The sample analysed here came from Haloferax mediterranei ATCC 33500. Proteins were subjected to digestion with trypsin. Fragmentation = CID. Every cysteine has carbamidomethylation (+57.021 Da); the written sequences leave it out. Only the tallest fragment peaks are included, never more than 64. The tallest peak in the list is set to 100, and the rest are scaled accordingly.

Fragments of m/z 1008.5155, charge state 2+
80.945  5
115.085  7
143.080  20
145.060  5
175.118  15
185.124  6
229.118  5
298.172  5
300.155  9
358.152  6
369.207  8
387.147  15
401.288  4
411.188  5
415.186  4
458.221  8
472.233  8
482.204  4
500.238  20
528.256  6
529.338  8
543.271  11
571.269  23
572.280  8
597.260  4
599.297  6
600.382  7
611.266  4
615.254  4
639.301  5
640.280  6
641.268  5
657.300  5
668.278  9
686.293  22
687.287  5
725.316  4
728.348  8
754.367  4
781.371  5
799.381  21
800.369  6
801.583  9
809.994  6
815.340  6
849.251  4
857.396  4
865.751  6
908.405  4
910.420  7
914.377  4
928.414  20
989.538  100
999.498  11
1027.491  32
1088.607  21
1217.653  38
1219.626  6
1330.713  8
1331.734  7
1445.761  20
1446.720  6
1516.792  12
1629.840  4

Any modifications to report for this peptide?
Nope.

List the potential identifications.
AAEDLADIEVPEYAQIIR
Confidence: secure
Alternative assignments: none

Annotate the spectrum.
a(2) = 115.09; b(2) = 143.08; y(1) = 175.12; DL internal = 229.12; DLA internal = 300.16; b(4) = 387.15; y(3) = 401.29; b(5) = 500.24; y(4) = 529.34; a(6) = 543.27; b(6) = 571.27; y(5) = 600.38; b(7)-H2O = 668.28; b(7) = 686.29; b(8)-H2O = 781.37; b(8) = 799.38; b(9)-H2O = 910.42; b(9) = 928.41; y(8) = 989.54; parent-H2O^2 = 999.50; b(10) = 1027.49; y(9) = 1088.61; y(10) = 1217.65; y(11) = 1330.71; y(12) = 1445.76; y(13) = 1516.79

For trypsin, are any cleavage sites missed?
It has none.

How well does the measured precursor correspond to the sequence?
m/z calculated: 1008.5178. Resulting error: -2.3 ppm.

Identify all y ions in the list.
y1, y3, y4, y5, y8, y9, y10, y11, y12 and y13.